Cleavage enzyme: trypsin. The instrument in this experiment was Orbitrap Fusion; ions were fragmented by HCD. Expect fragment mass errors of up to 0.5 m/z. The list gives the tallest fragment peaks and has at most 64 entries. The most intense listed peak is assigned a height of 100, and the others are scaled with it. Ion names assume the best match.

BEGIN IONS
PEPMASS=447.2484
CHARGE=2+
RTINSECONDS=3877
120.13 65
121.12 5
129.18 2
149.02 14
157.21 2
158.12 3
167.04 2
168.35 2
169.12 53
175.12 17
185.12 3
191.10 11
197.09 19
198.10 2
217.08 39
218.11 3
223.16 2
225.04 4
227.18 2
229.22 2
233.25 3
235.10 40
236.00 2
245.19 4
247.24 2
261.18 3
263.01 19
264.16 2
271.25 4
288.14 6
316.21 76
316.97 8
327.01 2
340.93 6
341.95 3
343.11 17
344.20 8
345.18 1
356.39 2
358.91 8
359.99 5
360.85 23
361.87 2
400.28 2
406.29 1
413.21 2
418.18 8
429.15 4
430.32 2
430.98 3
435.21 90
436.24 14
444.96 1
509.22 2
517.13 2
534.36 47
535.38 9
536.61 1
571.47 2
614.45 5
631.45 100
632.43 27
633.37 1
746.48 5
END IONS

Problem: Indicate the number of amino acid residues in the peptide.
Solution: Peptide length = 7 residues.

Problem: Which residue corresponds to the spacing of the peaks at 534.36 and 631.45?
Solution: The spacing comes out at 97.09. That corresponds to proline (P), residue mass 97.05.

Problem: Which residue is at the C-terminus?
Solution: Arginine [R].

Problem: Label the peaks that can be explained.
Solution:
175.12,y1
288.14,y2
435.21,y3
534.36,y4
631.45,y5
316.21,y5 2+
746.48,y6
263.01,b2
158.12,y1-NH3
271.25,y2-NH3
418.18,y3-NH3
245.19,b2-H2O
343.11,b3-NH3
235.10,a2
436.24,y3 isotope
535.38,y4 isotope
632.43,y5 isotope

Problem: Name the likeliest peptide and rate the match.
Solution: FDPVFLR
Reliability: 0.99